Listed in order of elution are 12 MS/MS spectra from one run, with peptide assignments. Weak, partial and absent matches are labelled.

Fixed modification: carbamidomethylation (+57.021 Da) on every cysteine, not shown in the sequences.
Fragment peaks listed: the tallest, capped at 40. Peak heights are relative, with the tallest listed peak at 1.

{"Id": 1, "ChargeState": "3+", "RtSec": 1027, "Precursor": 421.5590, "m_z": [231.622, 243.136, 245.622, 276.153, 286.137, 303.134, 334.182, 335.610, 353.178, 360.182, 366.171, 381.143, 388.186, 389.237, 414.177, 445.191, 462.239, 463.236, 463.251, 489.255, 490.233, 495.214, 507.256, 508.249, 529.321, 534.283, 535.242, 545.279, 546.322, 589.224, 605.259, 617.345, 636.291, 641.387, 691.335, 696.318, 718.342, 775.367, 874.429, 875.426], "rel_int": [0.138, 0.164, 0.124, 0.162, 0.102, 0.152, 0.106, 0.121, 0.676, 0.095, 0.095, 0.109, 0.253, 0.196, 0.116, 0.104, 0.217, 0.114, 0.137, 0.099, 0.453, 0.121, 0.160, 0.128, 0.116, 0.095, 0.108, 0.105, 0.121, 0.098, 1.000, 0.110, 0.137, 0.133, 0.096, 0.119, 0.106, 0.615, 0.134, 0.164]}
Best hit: QLE[Dehydrated]HDIGVIEK
Conf.: about even
Other contenders: QLEHD[Dehydrated]IGVLEK - less likely; QLE[Dehydrated]HDIGVLEK - less likely
Interpreted peaks, taking the likeliest candidate: 245.622 = b4++, 276.153 = y2+, 286.137 = internal DIG, 303.134 = b5++, 353.178 = b3+, 366.171 = internal HDI, 388.186 = b7++, 389.237 = y3+, 462.239 = a4+, 490.233 = b4+, 605.259 = b5+, 641.387 = y6-NH3+, 718.342 = b6+, 775.367 = b7+, 874.429 = b8+

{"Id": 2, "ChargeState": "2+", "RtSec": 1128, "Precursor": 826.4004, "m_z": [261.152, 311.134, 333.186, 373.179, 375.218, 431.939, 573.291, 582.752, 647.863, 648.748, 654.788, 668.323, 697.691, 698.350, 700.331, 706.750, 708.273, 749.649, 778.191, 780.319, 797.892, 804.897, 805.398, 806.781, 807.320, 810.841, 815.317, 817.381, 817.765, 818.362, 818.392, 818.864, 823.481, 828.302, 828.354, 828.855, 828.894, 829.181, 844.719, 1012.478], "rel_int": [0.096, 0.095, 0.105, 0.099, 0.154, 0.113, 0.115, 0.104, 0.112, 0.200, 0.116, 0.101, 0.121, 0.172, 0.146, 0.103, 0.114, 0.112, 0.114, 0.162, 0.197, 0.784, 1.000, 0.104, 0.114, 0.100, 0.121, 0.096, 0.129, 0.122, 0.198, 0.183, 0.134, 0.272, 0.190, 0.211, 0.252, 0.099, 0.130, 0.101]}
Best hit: no reliable match

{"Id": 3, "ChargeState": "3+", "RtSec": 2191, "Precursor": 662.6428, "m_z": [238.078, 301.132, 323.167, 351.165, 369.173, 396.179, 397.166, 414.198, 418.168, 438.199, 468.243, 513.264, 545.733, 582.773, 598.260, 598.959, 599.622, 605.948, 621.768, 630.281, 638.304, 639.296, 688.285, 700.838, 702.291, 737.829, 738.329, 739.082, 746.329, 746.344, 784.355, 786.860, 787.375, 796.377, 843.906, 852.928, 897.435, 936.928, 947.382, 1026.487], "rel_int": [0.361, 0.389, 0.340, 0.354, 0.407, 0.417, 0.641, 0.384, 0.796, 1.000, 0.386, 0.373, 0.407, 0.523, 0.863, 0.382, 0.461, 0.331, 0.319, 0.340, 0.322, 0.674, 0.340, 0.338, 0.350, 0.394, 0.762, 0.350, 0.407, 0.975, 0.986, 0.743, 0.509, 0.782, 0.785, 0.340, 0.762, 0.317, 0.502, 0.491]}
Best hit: NGQLVVDN[Ammonia-loss]HEISVYQCK
Conf.: less likely
Other contenders: none found
Interpreted peaks: 396.179 = b4-NH3+, 418.168 = y3-NH3+, 598.260 = y4+, 621.768 = y10-H2O++, 688.285 = y11++, 737.829 = y12++, 784.355 = y6+, 787.375 = y13++, 843.906 = y14++, 897.435 = y7+, 1026.487 = y8+

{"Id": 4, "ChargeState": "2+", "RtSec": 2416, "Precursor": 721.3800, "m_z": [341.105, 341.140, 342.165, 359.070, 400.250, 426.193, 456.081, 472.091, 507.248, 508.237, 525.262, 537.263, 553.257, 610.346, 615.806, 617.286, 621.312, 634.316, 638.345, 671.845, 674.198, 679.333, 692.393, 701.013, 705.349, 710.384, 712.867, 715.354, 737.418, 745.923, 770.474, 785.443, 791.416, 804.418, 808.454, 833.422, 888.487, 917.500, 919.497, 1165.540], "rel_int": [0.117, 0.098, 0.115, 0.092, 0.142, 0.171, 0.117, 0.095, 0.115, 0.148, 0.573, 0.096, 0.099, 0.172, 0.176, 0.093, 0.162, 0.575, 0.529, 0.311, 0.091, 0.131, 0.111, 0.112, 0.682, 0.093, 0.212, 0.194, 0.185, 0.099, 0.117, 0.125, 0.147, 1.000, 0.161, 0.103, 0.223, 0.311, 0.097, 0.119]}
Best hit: VLT[Dehydrated]NDIVAPENFK
Conf.: about even
Other contenders: VLTND[Dehydrated]IVAPENFK - less likely
The fragments leave the site open.
Interpreted peaks, taking the likeliest candidate: 341.140 = internal PEN, 426.193 = internal LT[Dehydrated]ND, 507.248 = b5-H2O+, 508.237 = b5-NH3+, 525.262 = b5+, 537.263 = y4+, 610.346 = a6+, 617.286 = y5-NH3+, 621.312 = b6-NH3+, 634.316 = y5+, 638.345 = b6+, 671.845 = y12++, 705.349 = y6+, 712.867 = parent-NH3++, 737.418 = b7+, 791.416 = b8-NH3+, 804.418 = y7+, 808.454 = b8+, 917.500 = y8+

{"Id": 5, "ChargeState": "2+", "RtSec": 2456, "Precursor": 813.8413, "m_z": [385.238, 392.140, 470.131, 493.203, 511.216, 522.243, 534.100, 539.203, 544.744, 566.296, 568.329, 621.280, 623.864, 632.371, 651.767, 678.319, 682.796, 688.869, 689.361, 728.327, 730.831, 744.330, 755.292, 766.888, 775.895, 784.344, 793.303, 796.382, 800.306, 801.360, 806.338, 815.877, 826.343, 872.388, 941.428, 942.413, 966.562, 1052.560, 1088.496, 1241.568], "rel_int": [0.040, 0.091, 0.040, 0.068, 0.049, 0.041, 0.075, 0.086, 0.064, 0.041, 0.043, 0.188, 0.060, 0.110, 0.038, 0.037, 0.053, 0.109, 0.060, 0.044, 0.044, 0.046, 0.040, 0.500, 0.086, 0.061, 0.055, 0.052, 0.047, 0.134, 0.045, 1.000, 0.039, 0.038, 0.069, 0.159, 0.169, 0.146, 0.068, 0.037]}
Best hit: FDEFFS[Dehydrated]AGCAPGSPR
Conf.: about even
Other contenders: none found
Interpreted peaks: 392.140 = b3+, 511.216 = a4+, 539.203 = b4+, 544.744 = y11++, 566.296 = y6-H2O+, 682.796 = y13++, 744.330 = y7+, 755.292 = b6+, 784.344 = y8-NH3+, 801.360 = y8+, 826.343 = b7+, 872.388 = y9+, 941.428 = y10+, 1088.496 = y11+

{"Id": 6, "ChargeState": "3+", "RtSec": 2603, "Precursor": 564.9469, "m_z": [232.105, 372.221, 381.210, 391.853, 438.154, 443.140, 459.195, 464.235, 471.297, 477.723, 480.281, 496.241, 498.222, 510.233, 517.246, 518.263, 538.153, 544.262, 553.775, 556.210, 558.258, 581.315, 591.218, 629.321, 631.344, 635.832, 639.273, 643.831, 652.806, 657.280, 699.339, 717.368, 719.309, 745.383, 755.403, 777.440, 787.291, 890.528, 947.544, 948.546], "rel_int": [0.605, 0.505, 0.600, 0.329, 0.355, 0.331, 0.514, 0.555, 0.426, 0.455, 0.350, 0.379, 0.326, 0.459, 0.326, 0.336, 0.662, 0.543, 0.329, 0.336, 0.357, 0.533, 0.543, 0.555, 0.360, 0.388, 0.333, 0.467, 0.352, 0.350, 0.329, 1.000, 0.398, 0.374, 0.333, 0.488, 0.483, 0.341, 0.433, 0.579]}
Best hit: CVFSDHGLLT[Dehydrated]TVAYK
Conf.: more likely than not
Other contenders: CVFSDHGLLTT[Dehydrated]VAYK - less likely
The fragments leave the site open.
Interpreted peaks, taking the likeliest candidate: 232.105 = a2+, 381.210 = y3+, 480.281 = y4+, 581.315 = y5+, 591.218 = b5-H2O+, 643.831 = y12++, 717.368 = y13++, 777.440 = y7+, 890.528 = y8+, 947.544 = y9+

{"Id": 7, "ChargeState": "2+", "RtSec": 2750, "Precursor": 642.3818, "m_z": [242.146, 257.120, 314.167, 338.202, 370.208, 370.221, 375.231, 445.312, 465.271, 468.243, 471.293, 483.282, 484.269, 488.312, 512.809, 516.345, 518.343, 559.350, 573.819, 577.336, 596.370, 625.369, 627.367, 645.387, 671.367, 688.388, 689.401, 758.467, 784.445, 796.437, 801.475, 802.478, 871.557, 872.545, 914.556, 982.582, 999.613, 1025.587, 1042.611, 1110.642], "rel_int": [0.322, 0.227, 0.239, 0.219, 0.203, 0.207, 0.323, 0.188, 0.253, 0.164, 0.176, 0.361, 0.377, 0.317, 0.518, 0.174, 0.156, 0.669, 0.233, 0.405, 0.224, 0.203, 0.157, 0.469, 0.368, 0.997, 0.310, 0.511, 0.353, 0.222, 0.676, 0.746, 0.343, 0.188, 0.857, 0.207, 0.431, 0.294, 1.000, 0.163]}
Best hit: LQQLIEALK[Carbamyl]GK
Conf.: highly likely
Other contenders: none found
Interpreted peaks: 242.146 = b2+, 257.120 = internal QQ, 314.167 = internal IEA, 370.208 = b3+, 375.231 = y3+, 465.271 = b4-H2O+, 471.293 = y4-NH3+, 483.282 = b4+, 484.269 = internal QLIE, 488.312 = y4+, 512.809 = y9-H2O++, 559.350 = y5+, 596.370 = b5+, 671.367 = y6-NH3+, 688.388 = y6+, 784.445 = y7-NH3+, 796.437 = b7+, 801.475 = y7+, 914.556 = y8+, 1025.587 = y9-NH3+, 1042.611 = y9+

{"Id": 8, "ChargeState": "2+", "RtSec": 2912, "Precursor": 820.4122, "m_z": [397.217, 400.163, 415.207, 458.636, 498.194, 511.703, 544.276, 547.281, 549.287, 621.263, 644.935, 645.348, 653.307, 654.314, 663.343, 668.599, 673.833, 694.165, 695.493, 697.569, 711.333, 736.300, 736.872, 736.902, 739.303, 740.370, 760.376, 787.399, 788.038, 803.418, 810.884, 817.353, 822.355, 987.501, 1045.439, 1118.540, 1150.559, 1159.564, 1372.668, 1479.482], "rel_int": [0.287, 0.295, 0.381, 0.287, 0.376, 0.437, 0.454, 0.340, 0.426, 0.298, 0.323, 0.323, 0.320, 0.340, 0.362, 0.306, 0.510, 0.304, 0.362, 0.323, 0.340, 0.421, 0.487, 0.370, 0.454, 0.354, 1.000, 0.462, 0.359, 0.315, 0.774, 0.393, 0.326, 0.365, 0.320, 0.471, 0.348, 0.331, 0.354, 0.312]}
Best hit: PAVQQENLDEDLIR
Conf.: more likely than not
Other contenders: none found
Interpreted peaks: 645.348 = y5+, 760.376 = y6+, 987.501 = y8+, 1372.668 = y11+

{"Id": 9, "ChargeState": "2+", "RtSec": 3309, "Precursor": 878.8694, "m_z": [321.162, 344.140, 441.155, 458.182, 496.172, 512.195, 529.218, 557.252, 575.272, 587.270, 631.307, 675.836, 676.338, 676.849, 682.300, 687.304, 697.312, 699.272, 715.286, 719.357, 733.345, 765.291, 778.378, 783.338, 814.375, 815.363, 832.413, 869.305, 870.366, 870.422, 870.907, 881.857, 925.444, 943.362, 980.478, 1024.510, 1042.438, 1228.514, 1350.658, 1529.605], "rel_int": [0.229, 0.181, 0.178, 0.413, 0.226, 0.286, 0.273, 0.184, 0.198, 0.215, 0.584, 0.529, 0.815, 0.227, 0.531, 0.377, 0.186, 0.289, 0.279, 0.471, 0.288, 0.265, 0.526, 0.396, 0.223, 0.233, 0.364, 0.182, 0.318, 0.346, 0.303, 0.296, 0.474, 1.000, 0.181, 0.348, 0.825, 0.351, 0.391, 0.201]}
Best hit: NIN[Deamidated]DAWVCTNDMFR
Conf.: highly likely
Other contenders: N[Deamidated]INDAWVCTNDMFR - less likely
The fragments leave the site open.
Interpreted peaks, taking the likeliest candidate: 344.140 = internal IN[Deamidated]D, 441.155 = b4-NH3+, 458.182 = b4+, 512.195 = b5-NH3+, 529.218 = b5+, 682.300 = y5+, 687.304 = a6+, 699.272 = y11-NH3++, 715.286 = b6+, 765.291 = y12++, 783.338 = y6+, 814.375 = b7+, 870.366 = parent-NH3++, 943.362 = y7+, 1042.438 = y8+, 1228.514 = y9+, 1529.605 = y12+

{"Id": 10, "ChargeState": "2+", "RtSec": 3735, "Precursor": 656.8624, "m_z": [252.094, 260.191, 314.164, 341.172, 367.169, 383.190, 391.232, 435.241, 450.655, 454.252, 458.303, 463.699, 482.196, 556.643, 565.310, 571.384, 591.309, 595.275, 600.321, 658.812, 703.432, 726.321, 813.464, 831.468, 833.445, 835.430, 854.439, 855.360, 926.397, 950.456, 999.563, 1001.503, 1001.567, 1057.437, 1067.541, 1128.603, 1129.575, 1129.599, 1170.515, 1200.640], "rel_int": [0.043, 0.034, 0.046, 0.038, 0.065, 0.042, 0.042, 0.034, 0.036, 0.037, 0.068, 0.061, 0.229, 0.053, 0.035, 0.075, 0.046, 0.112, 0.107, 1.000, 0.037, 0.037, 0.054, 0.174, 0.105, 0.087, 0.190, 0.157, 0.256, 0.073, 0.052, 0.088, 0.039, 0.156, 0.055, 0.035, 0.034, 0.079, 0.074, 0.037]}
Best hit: IAES[Dehydrated]VEMLILGR
Conf.: highly likely
Other contenders: none found
Interpreted peaks: 314.164 = b3+, 383.190 = b4+, 458.303 = y4+, 571.384 = y5+, 591.309 = y11-H2O++, 600.321 = y11++, 813.464 = y7-H2O+, 831.468 = y7+, 999.563 = y9+, 1128.603 = y10+

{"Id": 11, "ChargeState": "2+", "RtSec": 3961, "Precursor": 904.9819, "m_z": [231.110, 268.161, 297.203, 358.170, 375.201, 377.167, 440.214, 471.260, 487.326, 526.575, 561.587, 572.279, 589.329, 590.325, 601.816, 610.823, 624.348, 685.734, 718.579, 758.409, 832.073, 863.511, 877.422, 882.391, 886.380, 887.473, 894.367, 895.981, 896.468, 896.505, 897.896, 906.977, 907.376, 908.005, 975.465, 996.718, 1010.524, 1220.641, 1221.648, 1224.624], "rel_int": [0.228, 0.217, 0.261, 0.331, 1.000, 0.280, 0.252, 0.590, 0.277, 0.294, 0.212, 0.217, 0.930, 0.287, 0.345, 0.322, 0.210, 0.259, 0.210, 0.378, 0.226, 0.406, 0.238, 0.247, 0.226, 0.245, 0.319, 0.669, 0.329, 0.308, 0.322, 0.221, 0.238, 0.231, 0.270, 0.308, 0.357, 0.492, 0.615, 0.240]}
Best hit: unassigned

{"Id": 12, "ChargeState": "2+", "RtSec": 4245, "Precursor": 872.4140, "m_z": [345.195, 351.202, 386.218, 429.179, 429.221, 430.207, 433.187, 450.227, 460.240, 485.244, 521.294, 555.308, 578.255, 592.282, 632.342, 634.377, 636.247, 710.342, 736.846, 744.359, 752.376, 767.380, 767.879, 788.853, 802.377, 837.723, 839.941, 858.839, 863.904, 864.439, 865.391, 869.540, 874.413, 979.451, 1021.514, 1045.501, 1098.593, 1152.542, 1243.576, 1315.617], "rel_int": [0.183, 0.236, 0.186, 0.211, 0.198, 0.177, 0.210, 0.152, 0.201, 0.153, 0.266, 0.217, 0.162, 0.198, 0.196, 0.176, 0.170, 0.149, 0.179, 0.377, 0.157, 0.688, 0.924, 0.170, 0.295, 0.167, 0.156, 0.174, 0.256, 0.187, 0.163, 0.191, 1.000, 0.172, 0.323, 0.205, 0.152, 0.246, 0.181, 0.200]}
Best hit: AWK[Carbamyl]YMEEEILGFGK
Conf.: less likely
Other contenders: [Carbamyl]-AWKYMEEEILGFGK - less likely
The fragments leave the site open.
Interpreted peaks, taking the likeliest candidate: 351.202 = y3+, 429.221 = b3+, 592.282 = b4+, 634.377 = y6+, 863.904 = parent-NH3++, 1021.514 = y9+, 1152.542 = y10+, 1315.617 = y11+

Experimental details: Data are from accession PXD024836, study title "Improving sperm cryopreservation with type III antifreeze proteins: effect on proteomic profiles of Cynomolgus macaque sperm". The study asks how antifreeze protein III (AFP III) protects cynomolgus macaque sperm during cryopreservation. Sperm proteomes of three groups were compared: fresh sperm, sperm frozen-thawed without AFP III, and sperm frozen-thawed with 0.1 µg/ml AFP III. Conditions of this sample: organism: Macaca fascicularis; material: sperm. Proteins were proteolysed with trypsin. Acquired on timsTOF Pro.